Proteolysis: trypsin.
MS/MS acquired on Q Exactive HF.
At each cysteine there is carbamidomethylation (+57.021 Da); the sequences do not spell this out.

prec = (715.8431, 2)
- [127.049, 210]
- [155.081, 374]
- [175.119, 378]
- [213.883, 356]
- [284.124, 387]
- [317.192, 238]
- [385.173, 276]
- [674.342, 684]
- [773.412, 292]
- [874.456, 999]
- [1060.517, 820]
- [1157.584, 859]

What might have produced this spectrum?
GDTPGETVEEVAAR
Confidence: 99%

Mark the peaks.
874.456 (y8); 1157.584 (y11); 1060.517 (y10); 674.342 (y6); 284.124 (int(PGE)); 175.119 (y1); 155.081 (int(PG)); 773.412 (y7); 385.173 (int(TPGE)); 317.192 (y3)

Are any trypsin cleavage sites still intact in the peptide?
None were missed.

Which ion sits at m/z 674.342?
The peak at m/z 674.342 belongs to y6, i.e. the last 6 residues (EEVAAR), charge 1+.

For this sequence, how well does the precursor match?
The theoretical value, m/z 715.8415, yields a relative error of +2.2 ppm.